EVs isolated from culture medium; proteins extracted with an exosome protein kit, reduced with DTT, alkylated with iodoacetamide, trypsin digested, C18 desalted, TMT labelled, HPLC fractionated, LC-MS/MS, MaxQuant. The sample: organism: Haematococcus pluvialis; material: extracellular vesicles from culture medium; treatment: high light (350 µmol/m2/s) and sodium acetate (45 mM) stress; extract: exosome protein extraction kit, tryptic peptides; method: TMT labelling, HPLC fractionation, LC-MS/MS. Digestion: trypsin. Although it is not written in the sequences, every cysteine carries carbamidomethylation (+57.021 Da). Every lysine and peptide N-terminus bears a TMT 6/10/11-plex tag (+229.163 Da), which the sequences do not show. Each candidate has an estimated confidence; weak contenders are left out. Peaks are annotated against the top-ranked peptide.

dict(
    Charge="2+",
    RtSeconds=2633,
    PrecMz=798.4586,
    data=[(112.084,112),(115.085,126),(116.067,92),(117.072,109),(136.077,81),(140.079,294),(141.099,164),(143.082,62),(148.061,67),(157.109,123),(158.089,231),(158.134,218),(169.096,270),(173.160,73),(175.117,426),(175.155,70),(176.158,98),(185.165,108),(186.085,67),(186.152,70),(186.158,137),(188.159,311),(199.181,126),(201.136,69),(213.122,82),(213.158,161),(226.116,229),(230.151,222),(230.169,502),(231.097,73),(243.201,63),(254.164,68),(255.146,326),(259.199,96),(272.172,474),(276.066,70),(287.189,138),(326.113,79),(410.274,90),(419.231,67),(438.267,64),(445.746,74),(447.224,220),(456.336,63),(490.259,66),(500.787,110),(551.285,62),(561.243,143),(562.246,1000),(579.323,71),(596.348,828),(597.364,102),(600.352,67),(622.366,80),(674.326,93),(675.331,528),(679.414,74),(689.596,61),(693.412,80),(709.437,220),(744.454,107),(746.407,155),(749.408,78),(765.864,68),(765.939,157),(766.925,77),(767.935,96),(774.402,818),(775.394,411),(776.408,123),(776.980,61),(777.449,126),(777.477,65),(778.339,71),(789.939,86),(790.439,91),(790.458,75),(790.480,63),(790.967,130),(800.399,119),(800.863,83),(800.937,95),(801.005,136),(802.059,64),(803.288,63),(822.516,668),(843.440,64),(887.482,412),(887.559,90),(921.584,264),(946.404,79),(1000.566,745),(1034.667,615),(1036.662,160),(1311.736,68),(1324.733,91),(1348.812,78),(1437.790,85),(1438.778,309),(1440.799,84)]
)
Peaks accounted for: 562.246: b3, 596.348: y6, 774.402: b5, 1000.566: b7, 822.516: y8, 1034.667: y10, 675.331: b4, 230.169: intact tag, 272.172: y2, 175.117: y1, 887.482: b6, 255.146: y2-NH3, 169.096: internal PA, 921.584: y9, 158.089: y1-NH3, 226.116: internal PAG, 447.224: b2, 709.437: y7, 213.158: internal LV, 746.407: a5, 287.189: b1, 157.109: y1-H2O, 185.165: internal LV-CO, 259.199: a1, 790.439: prec-NH3++ M+1, 1324.733: b11, 789.939: prec-NH3++, 579.323: y6-NH3, 276.066: internal CD, 419.231: a2
Top candidate: GCDLVIIPAGVPR, probability 99%
Calculated monoisotopic mass: 1594.9068 Da; Neutral mass: 1594.903 Da